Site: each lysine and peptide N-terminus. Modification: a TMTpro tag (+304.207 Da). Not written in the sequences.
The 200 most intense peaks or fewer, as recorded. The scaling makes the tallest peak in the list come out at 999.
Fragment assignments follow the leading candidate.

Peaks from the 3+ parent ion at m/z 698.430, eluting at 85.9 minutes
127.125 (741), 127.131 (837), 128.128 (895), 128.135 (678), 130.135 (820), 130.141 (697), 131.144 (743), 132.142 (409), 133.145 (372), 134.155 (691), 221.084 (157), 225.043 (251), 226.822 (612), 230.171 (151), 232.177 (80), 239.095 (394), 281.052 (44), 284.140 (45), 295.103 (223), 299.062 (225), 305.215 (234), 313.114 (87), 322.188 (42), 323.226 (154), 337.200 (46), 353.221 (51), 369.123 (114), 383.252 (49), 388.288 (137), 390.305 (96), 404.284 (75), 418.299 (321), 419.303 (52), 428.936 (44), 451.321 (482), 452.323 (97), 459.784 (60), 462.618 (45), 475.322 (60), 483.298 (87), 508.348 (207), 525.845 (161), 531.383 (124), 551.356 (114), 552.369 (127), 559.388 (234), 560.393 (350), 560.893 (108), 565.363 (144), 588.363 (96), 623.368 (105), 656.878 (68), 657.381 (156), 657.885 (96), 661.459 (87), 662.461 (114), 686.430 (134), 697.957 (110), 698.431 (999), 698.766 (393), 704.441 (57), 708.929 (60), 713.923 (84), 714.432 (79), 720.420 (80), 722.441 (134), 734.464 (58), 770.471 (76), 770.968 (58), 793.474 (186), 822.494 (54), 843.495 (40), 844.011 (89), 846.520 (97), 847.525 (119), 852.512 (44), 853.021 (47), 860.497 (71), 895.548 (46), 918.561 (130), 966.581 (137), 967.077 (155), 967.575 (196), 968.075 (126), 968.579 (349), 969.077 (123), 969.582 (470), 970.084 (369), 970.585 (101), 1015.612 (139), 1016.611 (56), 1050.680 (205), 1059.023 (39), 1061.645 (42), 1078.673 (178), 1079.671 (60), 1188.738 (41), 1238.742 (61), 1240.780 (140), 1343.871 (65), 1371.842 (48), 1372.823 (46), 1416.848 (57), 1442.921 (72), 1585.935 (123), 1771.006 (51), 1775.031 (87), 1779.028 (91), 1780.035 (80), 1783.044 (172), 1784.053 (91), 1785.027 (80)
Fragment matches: reporter (127.125), reporter (127.131), reporter (128.128), reporter (128.135), reporter (130.135), reporter (130.141), reporter (131.144), reporter (132.142), reporter (133.145), reporter (134.155), intact tag (305.215), a1 (390.305), b1 (418.299), b1 13C (419.303), y1 (451.321), y1 13C (452.323), y6++ (459.784), b5++ (483.298), y2 (508.348), b2 (565.363), b7++ (588.363), y3 (623.368), b9++ (686.430), prec+++ (698.431), prec+++ 13C (698.766), b3-NH3 (704.441), y4 (722.441), b11++ (793.474), y6 (918.561), y7 (1015.612), y7 13C (1016.611), a6 (1050.680), b6-NH3 (1061.645), b6 (1078.673), b6 13C (1079.671), b9 (1371.842), y10 (1372.823), b11 (1585.935)
Rank 1: LFRPFIPPVVDGK [secure]
Mods: only the fixed ones; Molecular formula: C89[13C]14H163N19[15N]4O22; Monoisotopic mass: 2092.2694 Da; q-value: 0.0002; Precursor neutral mass: 2092.268 Da; Residues whose order the peaks leave open: P4-F5, P8-V9

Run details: Enzymatic digestion was performed using trypsin. What were the spectra measured on? Orbitrap Fusion Lumos.